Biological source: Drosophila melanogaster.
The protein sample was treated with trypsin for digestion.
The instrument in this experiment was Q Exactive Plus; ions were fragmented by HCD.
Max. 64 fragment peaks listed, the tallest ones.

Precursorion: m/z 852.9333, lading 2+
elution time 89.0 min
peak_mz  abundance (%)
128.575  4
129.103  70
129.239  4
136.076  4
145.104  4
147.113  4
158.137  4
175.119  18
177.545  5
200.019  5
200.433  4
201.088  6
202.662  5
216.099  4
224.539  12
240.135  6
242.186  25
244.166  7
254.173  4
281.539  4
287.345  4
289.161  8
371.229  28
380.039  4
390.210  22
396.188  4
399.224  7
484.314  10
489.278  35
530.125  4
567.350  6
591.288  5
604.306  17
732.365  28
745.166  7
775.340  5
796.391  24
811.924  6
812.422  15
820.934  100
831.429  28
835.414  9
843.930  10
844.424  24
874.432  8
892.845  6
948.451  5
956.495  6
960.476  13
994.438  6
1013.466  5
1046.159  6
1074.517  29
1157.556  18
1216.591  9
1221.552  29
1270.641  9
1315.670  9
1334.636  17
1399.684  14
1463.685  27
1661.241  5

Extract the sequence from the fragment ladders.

At charge 2+, a precursor m/z of 852.9333 gives a neutral mass of 1703.852 Da.

Beginning at water plus a proton (19.018), read the y ions from the C-terminus:
y1 175.119: +156.101 = R
y2 289.161: +114.042 = N
y3 390.210: +101.049 = T
y4 489.278: +99.068 = V
y5 604.306: +115.028 = D
y6 732.365: +128.059 = Q
y7 831.429: +99.064 = V
y8 960.476: +129.047 = E
y9 1074.517: +114.041 = N
y10 1221.552: +147.035 = M(+15.99)
y11 1334.636: +113.084 = L/I
y12 1463.685: +129.049 = E
Gap from the last y ion to MH+: 241.17 = a gap (could be K + L/I, in either order)

The b series is read from the N-terminus and starts from a proton (1.007):
b2 242.186: +241.179 = a gap (could be K + L/I, in either order)
b3 371.229: +129.043 = E
b4 484.314: +113.085 = L/I
b ion 874.432: +390.118 = residues not identified by this step
b ion 1216.591: +342.159 = residues not identified by this step

Combined: (241.179 Da)ELM(+15.99)NEVQDVTNR. These steps give only the mass of each gap. Leu and Ile weigh the same, so both are written L.

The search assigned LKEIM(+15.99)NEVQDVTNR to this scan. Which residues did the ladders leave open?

241.179 Da is LK, whose residues add up to 241.179.
Total: 1703.851 Da calculated, 1703.852 Da from the precursor.

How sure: 0.99
Assigned peaks: parent-CH4SO 2+ 820.934, y_4 489.278, y_9 1074.517, y_10 1221.552, b_3 371.229, y_6 732.365, y_7 831.429, y_12 1463.685, b_2 242.186, y_13 2+ 796.391, parent-NH3 2+ 844.424, y_3 390.210, y_10-CH4SO 1157.556, y_1 175.119, y_5 604.306, y_11 1334.636, b_12-NH3 1399.684, y_8 960.476, parent-H2O 2+ 843.930, b_4 484.314, b_10 1216.591, y_11-CH4SO 1270.641, y_2 289.161, b_7 874.432, b_5-CH4SO 567.350, int TN 216.099